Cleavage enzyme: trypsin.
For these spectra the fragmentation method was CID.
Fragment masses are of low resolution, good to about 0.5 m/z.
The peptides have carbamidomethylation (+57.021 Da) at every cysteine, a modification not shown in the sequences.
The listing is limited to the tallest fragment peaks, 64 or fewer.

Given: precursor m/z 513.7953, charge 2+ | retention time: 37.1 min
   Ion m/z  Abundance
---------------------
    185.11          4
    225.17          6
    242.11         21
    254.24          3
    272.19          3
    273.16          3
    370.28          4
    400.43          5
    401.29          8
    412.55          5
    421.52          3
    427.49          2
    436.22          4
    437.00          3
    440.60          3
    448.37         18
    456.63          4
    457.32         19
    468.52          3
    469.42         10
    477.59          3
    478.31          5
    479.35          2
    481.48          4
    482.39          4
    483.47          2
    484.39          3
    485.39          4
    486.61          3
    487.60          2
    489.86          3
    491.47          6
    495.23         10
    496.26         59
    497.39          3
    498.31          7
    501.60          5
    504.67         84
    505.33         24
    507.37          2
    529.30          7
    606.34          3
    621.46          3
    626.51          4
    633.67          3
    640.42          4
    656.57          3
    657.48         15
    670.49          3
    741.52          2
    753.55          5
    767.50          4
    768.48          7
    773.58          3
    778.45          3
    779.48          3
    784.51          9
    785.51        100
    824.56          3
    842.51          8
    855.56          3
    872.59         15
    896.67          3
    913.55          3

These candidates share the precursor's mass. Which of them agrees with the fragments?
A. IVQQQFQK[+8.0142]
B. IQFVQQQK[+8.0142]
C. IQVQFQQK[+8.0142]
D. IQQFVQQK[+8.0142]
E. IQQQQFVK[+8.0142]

E, peptide IQQQQFVK[+8.0142].

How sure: 99%
Peaks accounted for: 225.17: b2-NH3 | 242.11: b2 | 254.24: y2 | 370.28: b3 | 401.29: y3 | 457.32: y7++ | 498.31: b4 | 504.67: precursor-H2O++ | 529.30: y4 | 626.51: b5 | 640.42: y5-NH3 | 657.48: y5 | 767.50: y6-H2O | 768.48: y6-NH3 | 773.58: b6 | 785.51: y6 | 855.56: b7-NH3 | 872.59: b7 | 913.55: y7